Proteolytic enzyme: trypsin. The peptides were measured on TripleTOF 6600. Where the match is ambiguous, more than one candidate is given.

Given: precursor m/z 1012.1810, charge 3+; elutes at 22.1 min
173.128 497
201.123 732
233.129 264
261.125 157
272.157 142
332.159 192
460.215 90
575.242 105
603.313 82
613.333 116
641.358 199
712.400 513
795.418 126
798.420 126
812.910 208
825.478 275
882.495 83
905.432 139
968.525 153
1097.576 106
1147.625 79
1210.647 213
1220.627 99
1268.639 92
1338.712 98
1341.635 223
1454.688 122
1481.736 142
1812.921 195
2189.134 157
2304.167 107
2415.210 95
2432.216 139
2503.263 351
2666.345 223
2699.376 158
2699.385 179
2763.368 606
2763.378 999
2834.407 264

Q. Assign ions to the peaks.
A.
- 798.420: y6
- 968.525: y8
- 1097.576: y9
- 1210.647: y10
- 1338.712: y11
- 795.418: y13++
- 2189.134: y18
- 2304.167: y19
- 2432.216: y20
- 2503.263: y21
- 2666.345: y22
- 2763.378: y23
- 2834.407: y24
- 201.123: b2
- 272.157: b3
- 603.313: b6
- 2415.210: y20-NH3
- 2699.376: y23-CH4SO
- 173.128: a2
- 233.129: internal PY-CO
- 261.125: internal PY
- 332.159: internal APY

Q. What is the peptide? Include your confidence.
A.
1) SLAPYAQDTQEKLNHQLEGLTFQM[+15.9949]KK: almost certain, 99%

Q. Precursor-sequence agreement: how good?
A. Calc. m/z 1012.1816, error -0.6 ppm.

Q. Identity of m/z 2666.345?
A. m/z 2666.345 is due to y22, that is, the last 22 residues (YAQDTQEKLNHQLEGLTFQMKK), charge 1+.